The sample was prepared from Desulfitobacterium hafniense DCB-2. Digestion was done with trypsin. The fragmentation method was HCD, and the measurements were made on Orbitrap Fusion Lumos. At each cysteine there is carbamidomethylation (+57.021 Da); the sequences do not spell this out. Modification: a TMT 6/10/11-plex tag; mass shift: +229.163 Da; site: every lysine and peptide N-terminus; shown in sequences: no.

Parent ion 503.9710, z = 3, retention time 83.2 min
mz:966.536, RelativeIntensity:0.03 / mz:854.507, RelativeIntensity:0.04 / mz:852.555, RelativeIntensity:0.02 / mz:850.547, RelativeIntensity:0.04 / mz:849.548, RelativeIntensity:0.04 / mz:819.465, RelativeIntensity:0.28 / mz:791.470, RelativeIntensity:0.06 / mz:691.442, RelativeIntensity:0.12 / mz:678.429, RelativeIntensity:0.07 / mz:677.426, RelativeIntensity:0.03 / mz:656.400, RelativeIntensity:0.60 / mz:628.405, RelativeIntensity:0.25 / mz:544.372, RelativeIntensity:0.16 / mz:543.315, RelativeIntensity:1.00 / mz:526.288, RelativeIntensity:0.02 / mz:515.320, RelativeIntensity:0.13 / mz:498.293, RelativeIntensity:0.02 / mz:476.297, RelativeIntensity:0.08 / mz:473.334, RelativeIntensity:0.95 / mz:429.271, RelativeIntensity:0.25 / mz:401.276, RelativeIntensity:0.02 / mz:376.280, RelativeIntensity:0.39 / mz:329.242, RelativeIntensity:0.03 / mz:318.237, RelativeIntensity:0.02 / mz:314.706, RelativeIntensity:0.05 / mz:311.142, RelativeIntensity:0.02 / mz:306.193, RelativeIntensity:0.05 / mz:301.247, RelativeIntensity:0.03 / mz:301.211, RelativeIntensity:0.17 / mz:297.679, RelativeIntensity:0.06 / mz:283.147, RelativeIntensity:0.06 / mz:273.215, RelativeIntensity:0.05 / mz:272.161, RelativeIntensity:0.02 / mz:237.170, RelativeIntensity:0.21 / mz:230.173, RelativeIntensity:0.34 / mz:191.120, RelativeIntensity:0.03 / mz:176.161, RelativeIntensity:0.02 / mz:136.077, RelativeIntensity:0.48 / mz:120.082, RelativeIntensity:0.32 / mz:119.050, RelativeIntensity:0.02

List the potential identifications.
AQNIYFAPK
How sure: near certain
Runners-up: nothing close

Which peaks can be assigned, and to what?
376.280 = y1 | 473.334 = y2 | 237.170 = y2 2+ | 544.372 = y3 | 691.442 = y4 | 854.507 = y5 | 301.211 = b1 | 429.271 = b2 | 543.315 = b3 | 656.400 = b4 | 819.465 = b5 | 966.536 = b6 | 526.288 = b3-NH3 | 273.215 = a1 | 401.276 = a2 | 515.320 = a3 | 628.405 = a4 | 791.470 = a5 | 498.293 = prec-NH3 3+ | 283.147 = internal YF-CO | 311.142 = internal YF | 120.082 = Imm-F | 136.077 = Imm-Y | 230.173 = cleaved tag

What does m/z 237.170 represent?
You are looking at y2 2+ at m/z 237.170, which corresponds to the last 2 residues (PK), charge 2+.

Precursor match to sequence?
+10.2 ppm, based on a calculated m/z of 503.9658.